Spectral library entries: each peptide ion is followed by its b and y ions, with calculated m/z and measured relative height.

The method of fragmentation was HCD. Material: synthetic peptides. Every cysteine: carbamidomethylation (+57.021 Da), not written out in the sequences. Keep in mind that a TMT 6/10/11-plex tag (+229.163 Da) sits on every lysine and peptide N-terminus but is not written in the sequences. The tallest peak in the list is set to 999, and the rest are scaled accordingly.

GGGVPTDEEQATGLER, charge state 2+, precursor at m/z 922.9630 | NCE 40
{175.119, 529} = y1;
{287.192, 150} = b1;
{304.162, 60} = y2;
{344.213, 140} = b2;
{401.235, 949} = b3;
{417.246, 40} = y3;
{500.303, 999} = b4;
{575.315, 90} = y5;
{646.352, 90} = y6;
{698.403, 110} = b6;
{774.410, 150} = y7;
{813.430, 270} = b7;
{903.453, 120} = y8;
{942.473, 110} = b8;
{1032.496, 320} = y9;
{1071.516, 80} = b9;
{1147.523, 30} = y10;
{1199.574, 30} = b10;
{1345.623, 110} = y12

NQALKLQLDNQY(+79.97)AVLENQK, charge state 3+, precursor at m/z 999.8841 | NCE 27
{344.213, 40} = b1;
{376.276, 110} = y1;
{472.272, 30} = b2;
{504.334, 60} = y2;
{507.329, 90} = b5++;
{563.871, 120} = b6++;
{618.377, 180} = y3;
{627.900, 240} = b7++;
{656.393, 50} = b4;
{684.442, 230} = b8++;
{701.352, 40} = y9++;
{741.956, 999} = b9++;
{747.420, 180} = y4;
{798.977, 150} = b10++;
{860.504, 230} = y5;
{863.007, 230} = b11++;
{959.572, 90} = y6;
{984.521, 220} = b12++;
{1013.651, 40} = b5;
{1020.040, 210} = b13++;
{1030.609, 150} = y7;
{1069.574, 330} = b14++;
{1126.116, 150} = b15++;
{1190.638, 120} = b16++;
{1228.172, 40} = y16++;
{1273.639, 60} = y8;
{1515.741, 200} = y10;
{1630.768, 40} = y11

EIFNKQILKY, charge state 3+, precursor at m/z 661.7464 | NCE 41
{182.081, 60} = y1;
{359.213, 999} = b1;
{472.297, 559} = b2;
{539.339, 519} = y2;
{545.837, 270} = b5++;
{609.866, 749} = b6++;
{619.365, 350} = b3;
{625.915, 130} = y6++;
{666.408, 470} = b7++;
{682.937, 120} = y7++;
{722.950, 310} = b8++;
{733.408, 320} = b4;
{756.471, 200} = y8++;
{765.507, 300} = y4;
{813.013, 160} = y9++;
{893.566, 260} = y5;
{1090.666, 80} = b5;
{1444.893, 70} = b8

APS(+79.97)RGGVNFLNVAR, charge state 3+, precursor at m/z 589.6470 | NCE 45
{175.119, 999} = y1;
{246.156, 120} = y2;
{301.207, 470} = b1;
{345.224, 90} = y3;
{398.260, 10} = b2;
{459.267, 270} = y4;
{572.352, 210} = y5;
{601.841, 30} = y11++;
{719.420, 140} = y6;
{833.463, 170} = y7;
{932.531, 20} = y8;
{989.553, 40} = y9;
{1046.574, 110} = y10

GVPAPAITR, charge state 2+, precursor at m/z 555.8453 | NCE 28
{175.119, 370} = y1;
{276.167, 50} = y2;
{287.192, 150} = b1;
{386.260, 949} = b2;
{554.350, 290} = b4;
{557.341, 60} = y5;
{722.440, 230} = b6;
{725.430, 999} = y7;
{824.499, 60} = y8;
{835.524, 140} = b7;
{936.572, 190} = b8